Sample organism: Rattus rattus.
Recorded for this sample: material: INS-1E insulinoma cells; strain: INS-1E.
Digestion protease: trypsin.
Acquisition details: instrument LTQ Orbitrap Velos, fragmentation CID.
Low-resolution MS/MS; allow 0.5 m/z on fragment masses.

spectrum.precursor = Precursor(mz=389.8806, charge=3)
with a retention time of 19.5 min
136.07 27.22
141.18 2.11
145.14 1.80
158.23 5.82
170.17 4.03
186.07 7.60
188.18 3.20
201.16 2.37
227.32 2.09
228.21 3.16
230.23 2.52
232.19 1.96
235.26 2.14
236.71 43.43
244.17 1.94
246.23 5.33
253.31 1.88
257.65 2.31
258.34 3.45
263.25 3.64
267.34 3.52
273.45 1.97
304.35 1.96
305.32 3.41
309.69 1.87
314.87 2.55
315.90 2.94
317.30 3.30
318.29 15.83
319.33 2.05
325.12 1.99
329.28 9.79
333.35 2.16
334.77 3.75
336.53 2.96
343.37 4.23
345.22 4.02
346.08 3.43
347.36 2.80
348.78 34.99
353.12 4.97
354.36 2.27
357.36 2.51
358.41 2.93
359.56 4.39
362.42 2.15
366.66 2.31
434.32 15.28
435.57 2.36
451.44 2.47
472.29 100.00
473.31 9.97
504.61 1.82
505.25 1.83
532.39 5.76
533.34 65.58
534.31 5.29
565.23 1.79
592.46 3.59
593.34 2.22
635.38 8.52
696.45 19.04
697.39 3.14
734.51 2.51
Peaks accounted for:
- 246.23: y2 +AR
- 472.29: y4 +PE
- 236.71: y4²⁺
- 635.38: y5 +Y
- 318.29: y5²⁺
- 734.51: y6 +V
- 434.32: b1 +(+304.21)-E
- 533.34: b2 +V
- 696.45: b3 +Y
- 348.78: b3²⁺
- 136.07: immonium Y
- 473.31: y4 M+1
- 534.31: b2 M+1
- 697.39: b3 M+1
Best candidate: (+304.21)-EVYPEAR - 0.99
PTMs: an iTRAQ 8-plex tag on the N-terminus
Theoretical neutral mass: 1166.6238 Da
Error: -3.3 ppm
Order not shown by the fragments: P4-E5, A6-R7